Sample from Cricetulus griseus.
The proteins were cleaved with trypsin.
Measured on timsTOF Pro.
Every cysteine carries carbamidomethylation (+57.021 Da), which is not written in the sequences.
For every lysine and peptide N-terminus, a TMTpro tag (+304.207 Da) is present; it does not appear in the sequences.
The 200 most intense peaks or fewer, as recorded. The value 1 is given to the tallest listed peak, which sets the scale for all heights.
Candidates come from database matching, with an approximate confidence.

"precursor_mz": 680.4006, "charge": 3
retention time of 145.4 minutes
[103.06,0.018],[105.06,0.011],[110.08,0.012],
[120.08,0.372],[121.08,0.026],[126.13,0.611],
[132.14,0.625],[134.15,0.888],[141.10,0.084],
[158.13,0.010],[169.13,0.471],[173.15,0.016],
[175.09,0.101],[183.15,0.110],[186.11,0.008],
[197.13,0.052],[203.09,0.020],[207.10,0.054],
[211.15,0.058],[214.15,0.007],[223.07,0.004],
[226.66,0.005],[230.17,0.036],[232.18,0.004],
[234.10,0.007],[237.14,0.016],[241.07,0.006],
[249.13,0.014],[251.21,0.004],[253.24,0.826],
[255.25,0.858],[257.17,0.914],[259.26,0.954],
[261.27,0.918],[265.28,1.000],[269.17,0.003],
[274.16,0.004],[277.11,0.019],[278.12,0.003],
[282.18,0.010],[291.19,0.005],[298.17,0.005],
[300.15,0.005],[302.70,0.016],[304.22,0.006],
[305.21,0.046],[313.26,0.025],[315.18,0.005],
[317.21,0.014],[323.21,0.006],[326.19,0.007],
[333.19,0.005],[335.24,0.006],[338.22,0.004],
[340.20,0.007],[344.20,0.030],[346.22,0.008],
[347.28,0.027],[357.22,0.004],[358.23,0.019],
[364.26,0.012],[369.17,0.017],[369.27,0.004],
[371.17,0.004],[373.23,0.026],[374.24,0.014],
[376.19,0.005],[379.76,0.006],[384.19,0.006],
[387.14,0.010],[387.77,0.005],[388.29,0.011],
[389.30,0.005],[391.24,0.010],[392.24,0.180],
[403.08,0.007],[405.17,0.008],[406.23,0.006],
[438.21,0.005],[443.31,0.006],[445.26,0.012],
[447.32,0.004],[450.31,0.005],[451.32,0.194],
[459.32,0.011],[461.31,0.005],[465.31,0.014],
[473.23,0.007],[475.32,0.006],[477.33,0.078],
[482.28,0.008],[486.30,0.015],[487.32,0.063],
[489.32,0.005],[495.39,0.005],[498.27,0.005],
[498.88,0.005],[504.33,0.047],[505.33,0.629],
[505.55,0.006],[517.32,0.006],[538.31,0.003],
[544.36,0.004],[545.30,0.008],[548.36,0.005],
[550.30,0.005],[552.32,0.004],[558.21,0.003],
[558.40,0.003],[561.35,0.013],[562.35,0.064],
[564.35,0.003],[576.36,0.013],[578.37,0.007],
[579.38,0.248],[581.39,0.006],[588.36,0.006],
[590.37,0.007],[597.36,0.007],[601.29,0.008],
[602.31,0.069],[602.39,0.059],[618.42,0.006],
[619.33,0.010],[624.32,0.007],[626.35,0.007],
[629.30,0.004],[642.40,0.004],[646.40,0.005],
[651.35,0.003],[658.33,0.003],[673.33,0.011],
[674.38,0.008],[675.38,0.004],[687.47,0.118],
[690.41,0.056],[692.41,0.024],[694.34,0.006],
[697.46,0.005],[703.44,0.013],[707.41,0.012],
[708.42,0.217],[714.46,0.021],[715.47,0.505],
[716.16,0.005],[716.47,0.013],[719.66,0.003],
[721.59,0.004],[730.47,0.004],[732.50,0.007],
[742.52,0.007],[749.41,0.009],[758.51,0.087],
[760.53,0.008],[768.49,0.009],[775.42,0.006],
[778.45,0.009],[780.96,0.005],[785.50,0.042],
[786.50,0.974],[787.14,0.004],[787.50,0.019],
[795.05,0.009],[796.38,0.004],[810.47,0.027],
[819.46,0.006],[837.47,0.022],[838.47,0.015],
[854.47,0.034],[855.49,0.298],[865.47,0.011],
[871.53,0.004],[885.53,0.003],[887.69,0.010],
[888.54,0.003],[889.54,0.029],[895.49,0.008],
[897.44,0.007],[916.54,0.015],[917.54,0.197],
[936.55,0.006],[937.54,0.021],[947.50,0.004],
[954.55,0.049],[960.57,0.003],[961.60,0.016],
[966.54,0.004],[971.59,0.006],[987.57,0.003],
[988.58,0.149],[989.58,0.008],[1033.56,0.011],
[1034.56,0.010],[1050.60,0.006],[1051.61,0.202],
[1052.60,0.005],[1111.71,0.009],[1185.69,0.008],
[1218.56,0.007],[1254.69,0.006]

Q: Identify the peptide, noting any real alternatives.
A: {"SIPLAMAPVFEQK": 0.99}

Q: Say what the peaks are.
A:
451.32 → y1
579.38 → y2
708.42 → y3
855.49 → y4
954.55 → y5
1051.61 → y6
392.24 → b1
505.33 → b2
602.39 → b3
715.47 → b4
786.50 → b5
917.54 → b6
988.58 → b7
562.35 → y2-NH3
690.41 → y3-H2O
837.47 → y4-H2O
936.55 → y5-H2O
937.54 → y5-NH3
487.32 → b2-H2O
697.46 → b4-H2O
768.49 → b5-H2O
477.33 → a2
687.47 → a4
758.51 → a5
889.54 → a6
282.18 → PLA internal
405.17 → FEQ internal
473.23 → PVFE internal
601.29 → PVFEQ internal
120.08 → F immonium
305.21 → tag ion
126.13 → reporter
132.14 → reporter
134.15 → reporter
121.08 → F immonium M+1
716.47 → b4 M+1
787.50 → b5 M+1
838.47 → y4-H2O M+1
989.58 → b7 M+1

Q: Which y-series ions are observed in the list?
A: y1, y2, y3, y4, y5 and y6.